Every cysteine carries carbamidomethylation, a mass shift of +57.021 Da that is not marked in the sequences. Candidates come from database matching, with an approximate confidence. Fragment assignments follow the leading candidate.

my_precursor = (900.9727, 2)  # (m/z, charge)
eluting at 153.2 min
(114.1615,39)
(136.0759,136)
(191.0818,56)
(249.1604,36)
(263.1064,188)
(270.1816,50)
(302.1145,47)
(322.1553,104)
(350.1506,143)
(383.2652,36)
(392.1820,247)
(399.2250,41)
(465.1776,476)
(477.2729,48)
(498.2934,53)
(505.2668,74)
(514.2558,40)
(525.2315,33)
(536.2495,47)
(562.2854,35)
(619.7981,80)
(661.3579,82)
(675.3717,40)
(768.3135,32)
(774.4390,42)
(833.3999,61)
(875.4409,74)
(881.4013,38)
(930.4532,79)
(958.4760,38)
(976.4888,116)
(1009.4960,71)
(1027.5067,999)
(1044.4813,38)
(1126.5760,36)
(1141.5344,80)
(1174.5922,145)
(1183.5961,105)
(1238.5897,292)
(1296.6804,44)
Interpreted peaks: imm(Y) (136.08) | a2 (249.16) | LGV internal (270.18) | ILGV internal (383.27) | b3 (392.18) | DILG internal (399.23) | a4 (477.27) | b4 (505.27) | y10++ (514.26) | PPGASD internal (525.23) | b6 (675.37) | b7 (774.44) | y8 (833.40) | y9 (930.45) | y10-H2O (1009.50) | y10 (1027.51) | y11 (1126.58) | y12 (1183.60) | y13 (1296.68)
Suggested sequence: LYDILGVPPGASDNELK 0.90
PTMs: none
Formula: C81H129N19O27
Error: +0.2 ppm
Matched intensity: 50%
Cleavages seen: 7 of 16
Protein match: DnaJ homolog subfamily A member 2 (DNAJA2, Q5ZIZ7)
Protein's organism: Gallus gallus
Neutral mass: 1799.931 Da
Order taken from the database: L1-D3, G10-K17

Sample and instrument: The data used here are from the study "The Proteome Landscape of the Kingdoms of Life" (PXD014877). Automated in-StageTip (PreOmics iST) lysis, reduction and alkylation at 95 °C, trypsin/LysC digestion; eukaryotic peptides fractionated into 8 high-pH reversed-phase fractions; nanoLC on uPAC micropillar columns, label-free DDA on Q Exactive HF-X. Experimental condition: organism: Gallus gallus; fraction: high-pH fraction 7. Digest: trypsin. Fragmentation | HCD.